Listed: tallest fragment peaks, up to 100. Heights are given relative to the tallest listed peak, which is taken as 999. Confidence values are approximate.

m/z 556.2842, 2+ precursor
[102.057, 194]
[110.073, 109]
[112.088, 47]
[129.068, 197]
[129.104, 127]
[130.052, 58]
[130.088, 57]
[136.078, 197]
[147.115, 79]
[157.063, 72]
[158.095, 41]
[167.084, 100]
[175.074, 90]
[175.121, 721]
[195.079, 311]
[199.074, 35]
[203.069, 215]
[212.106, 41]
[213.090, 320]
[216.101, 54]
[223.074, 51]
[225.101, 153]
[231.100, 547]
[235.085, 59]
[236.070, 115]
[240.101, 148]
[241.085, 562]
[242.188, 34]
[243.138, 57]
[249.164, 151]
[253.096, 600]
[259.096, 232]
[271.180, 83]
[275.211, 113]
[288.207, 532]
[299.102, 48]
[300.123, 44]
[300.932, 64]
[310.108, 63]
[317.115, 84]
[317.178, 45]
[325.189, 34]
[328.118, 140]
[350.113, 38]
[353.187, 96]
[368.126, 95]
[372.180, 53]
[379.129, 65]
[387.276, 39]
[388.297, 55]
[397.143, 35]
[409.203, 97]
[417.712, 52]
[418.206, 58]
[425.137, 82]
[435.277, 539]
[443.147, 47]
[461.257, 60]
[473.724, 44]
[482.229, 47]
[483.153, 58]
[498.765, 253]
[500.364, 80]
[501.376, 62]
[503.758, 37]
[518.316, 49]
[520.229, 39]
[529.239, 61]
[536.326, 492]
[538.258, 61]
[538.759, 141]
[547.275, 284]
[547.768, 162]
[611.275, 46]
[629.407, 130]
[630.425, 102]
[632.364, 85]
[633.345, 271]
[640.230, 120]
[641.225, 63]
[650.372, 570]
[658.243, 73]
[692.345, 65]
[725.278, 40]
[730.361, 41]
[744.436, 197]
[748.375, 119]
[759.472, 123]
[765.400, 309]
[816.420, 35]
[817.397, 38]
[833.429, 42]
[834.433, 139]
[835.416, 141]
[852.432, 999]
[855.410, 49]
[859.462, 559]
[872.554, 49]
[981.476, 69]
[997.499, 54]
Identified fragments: 102.057 (E immonium); 110.073 (H immonium); 112.088 (R-NH3 immonium); 158.095 (y1-NH3); 175.121 (y1); 225.101 (a2); 235.085 (b2-H2O); 253.096 (b2); 271.180 (y2-NH3); 288.207 (y2); 350.113 (b3-H2O); 368.126 (b3); 387.276 (y3); 483.153 (b4); 498.765 (y8 2+); 500.364 (y4); 547.275 (prec-H2O 2+); 547.768 (prec-NH3 2+); 629.407 (y5); 725.278 (b6); 744.436 (y6); 859.462 (y7)
Match: DHDDELVLR (prob. 90%)
Modified residues: none; Formula: C46H74N14O18; Monoisotopic mass: 1110.5306 Da; Precursor error: +20.9 ppm; Explained intensity: 30%; Backbone bonds with an ion: 8 of 8; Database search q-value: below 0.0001; Species: Carnobacterium divergens

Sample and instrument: Experimental condition: material: bacterial cells; medium: meat simulation medium; time: exponential growth phase. Protein digestion was performed with trypsin. Note that the data were acquired on Q Exactive HF-X with HCD fragmentation.